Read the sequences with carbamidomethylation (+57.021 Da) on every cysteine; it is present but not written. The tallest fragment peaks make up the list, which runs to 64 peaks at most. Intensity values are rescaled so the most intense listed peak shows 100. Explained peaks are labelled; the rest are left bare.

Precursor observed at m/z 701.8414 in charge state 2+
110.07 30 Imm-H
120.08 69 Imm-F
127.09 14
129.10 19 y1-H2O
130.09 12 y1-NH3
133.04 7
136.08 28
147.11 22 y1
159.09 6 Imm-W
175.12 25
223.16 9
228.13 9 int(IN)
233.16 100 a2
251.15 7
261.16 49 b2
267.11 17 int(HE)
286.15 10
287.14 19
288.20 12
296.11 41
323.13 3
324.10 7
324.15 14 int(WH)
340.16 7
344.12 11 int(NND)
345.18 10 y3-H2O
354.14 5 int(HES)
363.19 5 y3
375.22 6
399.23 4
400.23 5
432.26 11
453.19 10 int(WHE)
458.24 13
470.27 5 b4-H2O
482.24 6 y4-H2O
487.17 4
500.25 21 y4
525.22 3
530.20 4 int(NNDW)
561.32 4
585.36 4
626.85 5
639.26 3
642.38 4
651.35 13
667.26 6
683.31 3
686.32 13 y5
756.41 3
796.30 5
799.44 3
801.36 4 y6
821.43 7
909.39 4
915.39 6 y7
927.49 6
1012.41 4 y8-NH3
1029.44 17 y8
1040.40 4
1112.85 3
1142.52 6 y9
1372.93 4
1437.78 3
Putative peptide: IFINNDWHESK
Probability correct: 99%
Next best: -
Modified residues: none | Formula: C64H91N17O19 | Monoisotopic mass: 1401.6677 Da | Matched intensity: 60% | From protein: Retinaldehyde dehydrogenase 3 (Aldh1a3, Q9JHW9) | Species: Mus musculus | Measured neutral mass: 1401.668 Da

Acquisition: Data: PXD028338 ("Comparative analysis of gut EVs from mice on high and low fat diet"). Sample source (organism): Mus musculus. Small intestine cultured overnight in EV-depleted RPMI; EVs isolated from the conditioned medium by differential ultracentrifugation and sucrose cushion; FASP trypsin digestion; nano-LC C18 Orbitrap positive-mode data-dependent top-15 HCD MS/MS. Conditions of this sample: material: small intestine-derived extracellular vesicles; treatment: high-fat diet; extract: ultracentrifugation and sucrose cushion EV pellet. enzyme=trypsin. Measurements were performed with Q Exactive HF as the instrument.